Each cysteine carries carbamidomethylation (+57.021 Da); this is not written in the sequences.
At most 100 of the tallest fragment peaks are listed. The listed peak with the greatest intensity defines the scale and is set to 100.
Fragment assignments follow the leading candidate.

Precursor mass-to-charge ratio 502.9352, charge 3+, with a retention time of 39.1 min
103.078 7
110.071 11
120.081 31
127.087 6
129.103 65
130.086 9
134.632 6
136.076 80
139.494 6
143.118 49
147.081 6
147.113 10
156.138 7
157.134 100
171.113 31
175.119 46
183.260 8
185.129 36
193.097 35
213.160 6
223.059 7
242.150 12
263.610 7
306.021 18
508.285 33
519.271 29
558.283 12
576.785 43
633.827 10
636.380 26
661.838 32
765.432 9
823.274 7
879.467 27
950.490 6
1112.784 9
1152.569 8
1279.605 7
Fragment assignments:
175.119: y1
508.285: y4
636.380: y5
765.432: y6
879.467: y7
950.490: y8
519.271: y9++
1152.569: y10
576.785: y10++
661.838: y12++
185.129: b2
242.150: b3
157.134: a2
143.118: int(LG-CO)
171.113: int(LG)
136.076: Imm-Y
Suggested sequence: ALGLDSANEKGLYR 99%
Chemical formula: C65H107N19O22
Calculated monoisotopic mass: 1505.7838 Da
Precursor error: -0.0 ppm
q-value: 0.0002

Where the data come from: Sample from Homo sapiens. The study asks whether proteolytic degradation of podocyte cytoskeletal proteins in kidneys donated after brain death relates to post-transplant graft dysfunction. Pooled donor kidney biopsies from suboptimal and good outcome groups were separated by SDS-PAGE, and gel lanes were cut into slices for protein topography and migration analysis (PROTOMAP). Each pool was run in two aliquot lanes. Recorded for this sample: run type: fraction series; material: kidney cortex biopsy, pooled; fraction: gel slice 13. Protein cleavage by trypsin. Spectrometer: Q Exactive HF.